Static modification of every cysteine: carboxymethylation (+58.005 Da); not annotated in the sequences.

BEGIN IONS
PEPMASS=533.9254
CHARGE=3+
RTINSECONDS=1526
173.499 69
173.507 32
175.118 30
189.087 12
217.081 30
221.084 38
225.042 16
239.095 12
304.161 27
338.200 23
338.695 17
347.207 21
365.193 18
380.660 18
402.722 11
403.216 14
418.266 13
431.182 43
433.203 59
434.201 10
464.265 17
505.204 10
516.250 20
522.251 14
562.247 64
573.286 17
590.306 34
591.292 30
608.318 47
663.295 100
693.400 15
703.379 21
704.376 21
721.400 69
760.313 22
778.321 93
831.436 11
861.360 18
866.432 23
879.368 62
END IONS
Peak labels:
175.118  y1
189.087  TD-CO internal
217.081  TD internal
304.161  y2
365.193  b3
380.660  y6-H2O++
402.722  b8-H2O++
403.216  b8-NH3++
431.182  y7-H2O++
433.203  y3
464.265  b4
562.247  y4
590.306  b6-H2O
591.292  b6-NH3
608.318  b6
663.295  y5
693.400  a7
704.376  b7-NH3
721.400  b7
760.313  y6-H2O
778.321  y6
861.360  y7-H2O
879.368  y7
Top candidate: QVHVSGITDTEEER - very high
PTMs: none
Calculated mass: 1598.7536 Da
Mass error: +0.5 ppm
Observed mass: 1598.754 Da

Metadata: This sample is of Sus scrofa origin. Sample details: material: vocal fold; treatment: native (not decellularized). Peptides were produced with trypsin as the protease. Which instrument? Orbitrap Fusion.